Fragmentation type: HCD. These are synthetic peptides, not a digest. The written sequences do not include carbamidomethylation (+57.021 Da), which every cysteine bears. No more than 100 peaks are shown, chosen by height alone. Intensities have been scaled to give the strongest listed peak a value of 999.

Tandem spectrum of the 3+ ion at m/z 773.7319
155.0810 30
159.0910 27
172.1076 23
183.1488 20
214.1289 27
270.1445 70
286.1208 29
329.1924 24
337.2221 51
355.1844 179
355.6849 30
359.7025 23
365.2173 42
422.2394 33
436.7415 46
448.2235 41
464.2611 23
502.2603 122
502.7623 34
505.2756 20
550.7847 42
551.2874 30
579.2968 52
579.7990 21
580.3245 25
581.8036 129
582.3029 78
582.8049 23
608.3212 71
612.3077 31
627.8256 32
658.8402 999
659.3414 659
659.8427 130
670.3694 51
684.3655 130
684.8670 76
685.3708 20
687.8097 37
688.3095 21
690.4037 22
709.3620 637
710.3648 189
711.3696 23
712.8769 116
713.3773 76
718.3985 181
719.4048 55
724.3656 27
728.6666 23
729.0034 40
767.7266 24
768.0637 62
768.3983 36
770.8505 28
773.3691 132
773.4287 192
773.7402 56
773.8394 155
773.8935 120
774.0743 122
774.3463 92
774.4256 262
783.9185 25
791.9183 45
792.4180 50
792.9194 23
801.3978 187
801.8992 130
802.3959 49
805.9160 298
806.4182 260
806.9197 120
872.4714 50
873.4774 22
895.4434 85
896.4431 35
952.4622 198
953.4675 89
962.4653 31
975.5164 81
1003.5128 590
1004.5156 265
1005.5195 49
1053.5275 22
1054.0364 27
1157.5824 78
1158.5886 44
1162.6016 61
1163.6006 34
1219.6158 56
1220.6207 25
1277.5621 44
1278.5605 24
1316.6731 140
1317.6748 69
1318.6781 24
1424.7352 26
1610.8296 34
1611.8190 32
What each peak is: y(3) +GPR 329.1924, y(6) +GPE 612.3077, y(7) +P 709.3620, y(7)++ 355.1844, y(8) +W 895.4434, y(8)++ 448.2235, y(9) +G 952.4622, y(11) +PI 1162.6016, y(11)++ 581.8036, y(12) +G 1219.6158, y(13) +P 1316.6731, y(13)++ 658.8402, y(14)++ +M 724.3656, y(16)++ +PG 801.3978, y(22)++ 1053.5275, b(2) +GR 214.1289, b(8) 718.3985, b(8)++ 359.7025, b(10) +PG 872.4714, b(10)++ 436.7415, b(11) +M 1003.5128, b(11)++ 502.2603, b(12)++ +P 550.7847, b(13) +G 1157.5824, b(13)++ 579.2968, b(14)++ +P 627.8256, b(15)++ +I 684.3655, b(16) +G 1424.7352, b(16)++ 712.8769, b(17) +W 1610.8296, b(17)++ 805.9160, a(8) 690.4037, a(11) 975.5164, precursor-H2O+++ 767.7266, int(PG) 155.0810, int(PGM) 286.1208, int(PGPI) 365.2173, int(PGPIG) 422.2394, int(PGPPGV) 505.2756, int(PGPIGW) 608.3212, W immonium 159.0910, y(7)++ iso1 355.6849, b(11)++ iso1 502.7623, b(12)++ iso1 551.2874, b(13)++ iso1 579.7990, y(11)++ iso1 582.3029, y(11)++ iso2 582.8049, y(13)++ iso1 659.3414, y(13)++ iso2 659.8427, b(15)++ iso1 684.8670, b(15)++ iso2 685.3708, y(7) iso1 710.3648, y(7) iso2 711.3696, b(16)++ iso1 713.3773, b(8) iso1 719.4048, precursor-H2O+++ iso1 768.0637, precursor-H2O+++ iso2 768.3983, y(16)++ iso1 801.8992, y(16)++ iso2 802.3959, b(17)++ iso1 806.4182, b(17)++ iso2 806.9197, b(10) iso1 873.4774, y(8) iso1 896.4431, y(9) iso1 953.4675, b(11) iso1 1004.5156, b(11) iso2 1005.5195, y(22)++ iso1 1054.0364, b(13) iso1 1158.5886, y(11) iso1 1163.6006, y(12) iso1 1220.6207, y(13) iso1 1317.6748, y(13) iso2 1318.6781
Assignment: GRPGPPGVPGMPGPIGWPGPEGPR
Certainty: 99%
Elemental formula: C105H159N31O27S | Monoisotopic mass: 2318.1742 Da | Precursor mass error: -0.2 ppm | Matched intensity: 81% | Bond coverage: 12 of 23 | Neutral mass: 2318.174 Da | Stretches of unproven order: G1-R2, P3-V8, P9-G10, G19-E21, G22-R24